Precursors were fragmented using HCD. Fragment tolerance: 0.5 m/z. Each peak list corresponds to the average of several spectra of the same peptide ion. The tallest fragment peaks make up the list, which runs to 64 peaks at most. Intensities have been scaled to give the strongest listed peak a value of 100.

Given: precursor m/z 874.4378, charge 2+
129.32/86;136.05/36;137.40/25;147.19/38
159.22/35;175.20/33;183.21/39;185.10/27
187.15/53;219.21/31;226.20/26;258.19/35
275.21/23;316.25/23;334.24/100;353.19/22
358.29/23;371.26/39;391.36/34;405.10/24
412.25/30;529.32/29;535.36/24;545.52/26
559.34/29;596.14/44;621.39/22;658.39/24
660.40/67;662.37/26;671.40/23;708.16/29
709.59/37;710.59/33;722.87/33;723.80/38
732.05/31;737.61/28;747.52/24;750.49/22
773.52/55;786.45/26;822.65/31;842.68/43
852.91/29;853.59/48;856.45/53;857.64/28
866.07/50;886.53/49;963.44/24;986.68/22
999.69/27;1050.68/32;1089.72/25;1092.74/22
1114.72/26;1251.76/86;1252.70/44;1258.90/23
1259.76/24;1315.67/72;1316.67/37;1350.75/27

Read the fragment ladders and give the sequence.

Precursor (2+) at m/z 874.4378: neutral mass 1746.861 Da.

y series | from C-terminus | start H2O + H+ (19.018):
y1 147.19: +128.17 = K/Q
y2 275.21: +128.02 = K/Q
y3 412.25: +137.04 = H
y4 559.34: +147.09 = possibly F, or M(+15.99)
y5 660.40: +101.06 = T
y6 773.52: +113.12 = L/I
y7 886.53: +113.01 = L/I
y8 999.69: +113.16 = L/I
y9 1114.72: +115.03 = D
y11 1258.90: +144.18 = a mass that would fit G + S
y12 1315.67: +56.77 = G
Between the last y ion and the whole peptide (MH+): 432.20 = unidentified residues

b series | from N-terminus | start H+ (1.007):
b 187.15: +186.14 = a mass that would fit W, or A + D, or E + G, or S + V
b 334.24: +147.09 = F

b 334.24 plus y 1315.67 differs from the neutral mass plus two protons by 98.97 = V

From these steps alone: [186.14 Da]FVG[144.18 Da]DLLLT[147.09 Da]H(K/Q)(K/Q). I and L are not distinguished.

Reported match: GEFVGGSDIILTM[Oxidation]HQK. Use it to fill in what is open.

Gap 186.14 -> GE (186.064)
Gap 144.18 -> GS (144.053)
Gap 147.09 -> M[Oxidation] (147.035)
Its calculated mass is 1746.861 Da, and the precursor gives 1746.861.

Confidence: confident, 99%
Peaks accounted for: y1 at 147.19 | a2 at 159.22 | b2 at 187.15 | y2 at 275.21 | b3-H2O at 316.25 | b3 at 334.24 | y3 at 412.25 | b6-H2O at 529.32 | y4 at 559.34 | y12++ at 658.39 | y5 at 660.40 | y13++ at 708.16 | b14++ at 737.61 | y6 at 773.52 | y7 at 886.53 | y8 at 999.69 | y9 at 1114.72 | y11 at 1258.90 | y12 at 1315.67 | y12 iso1 at 1316.67